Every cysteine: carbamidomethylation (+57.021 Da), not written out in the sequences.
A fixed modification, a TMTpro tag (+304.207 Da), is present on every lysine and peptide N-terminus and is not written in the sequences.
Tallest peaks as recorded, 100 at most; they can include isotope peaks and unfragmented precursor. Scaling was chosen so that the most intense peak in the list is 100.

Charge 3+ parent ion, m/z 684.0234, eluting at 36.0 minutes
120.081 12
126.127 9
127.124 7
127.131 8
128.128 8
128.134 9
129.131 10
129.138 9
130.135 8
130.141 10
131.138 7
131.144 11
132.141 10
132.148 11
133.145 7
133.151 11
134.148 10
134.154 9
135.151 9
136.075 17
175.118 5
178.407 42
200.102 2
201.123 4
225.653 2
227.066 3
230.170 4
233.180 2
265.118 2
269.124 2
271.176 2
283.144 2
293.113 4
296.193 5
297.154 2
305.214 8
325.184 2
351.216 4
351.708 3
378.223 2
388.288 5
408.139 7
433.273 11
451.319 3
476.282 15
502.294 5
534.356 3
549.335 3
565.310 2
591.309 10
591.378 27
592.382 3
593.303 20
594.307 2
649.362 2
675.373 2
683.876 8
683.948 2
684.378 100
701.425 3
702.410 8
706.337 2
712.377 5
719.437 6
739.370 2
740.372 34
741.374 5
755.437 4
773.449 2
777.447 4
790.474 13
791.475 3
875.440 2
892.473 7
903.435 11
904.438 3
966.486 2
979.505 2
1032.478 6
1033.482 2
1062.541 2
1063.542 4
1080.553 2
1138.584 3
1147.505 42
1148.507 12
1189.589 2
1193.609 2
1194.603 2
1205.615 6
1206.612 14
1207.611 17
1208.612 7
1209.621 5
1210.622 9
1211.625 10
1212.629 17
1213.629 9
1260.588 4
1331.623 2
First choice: QCFYEDIAQGT(-18.01)K, probability 90%
Chemical formula: C79[13C]14H142N18[15N]4O27S; Calculated monoisotopic mass: 2049.0487 Da; Mass error: -0.1 ppm; Matched intensity: 57%; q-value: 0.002; Residues the ladder does not order: none
Interpreted peaks: 1147.505 -> b6, 740.372 -> b3, 591.378 -> y3, 593.303 -> b2, 136.075 -> imm(Y), 790.474 -> y5, 120.081 -> imm(F), 1148.507 -> b6 13C, 433.273 -> b1, 132.148 -> reporter ion, 133.151 -> reporter ion, 903.435 -> b4, 131.144 -> reporter ion, 130.141 -> reporter ion, 129.131 -> reporter ion, 132.141 -> reporter ion, 134.148 -> reporter ion, 128.134 -> reporter ion, 129.138 -> reporter ion, 134.154 -> reporter ion, 135.151 -> reporter ion, 126.127 -> reporter ion, 702.410 -> y4-NH3, 130.135 -> reporter ion, 128.128 -> reporter ion, 127.131 -> reporter ion, 305.214 -> intact tag, 131.138 -> reporter ion, 133.145 -> reporter ion, 408.139 -> YED internal, 127.124 -> reporter ion, 719.437 -> y4, 1032.478 -> b5, 741.374 -> b3 13C, 296.193 -> y3 2+, 712.377 -> a3, 293.113 -> YE internal, 351.216 -> y4-H2O 2+, 1260.588 -> b7, 451.319 -> y1, 534.356 -> y2, 592.382 -> y3 13C, 904.438 -> b4 13C, 701.425 -> y4-H2O, 791.475 -> y5 13C, 351.708 -> y4-NH3 2+, 875.440 -> a4, 594.307 -> b2 13C, 773.449 -> y5-NH3, 1331.623 -> b8, 269.124 -> QGT(-18.01) internal, 565.310 -> a2, 1033.482 -> b5 13C, 265.118 -> YE-CO internal, 200.102 -> AQ internal

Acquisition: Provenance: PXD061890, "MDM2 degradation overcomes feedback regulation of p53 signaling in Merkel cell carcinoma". Sample origin: Homo sapiens. Protein cleavage by trypsin. MS/MS on Orbitrap Fusion Lumos, fragmentation by HCD.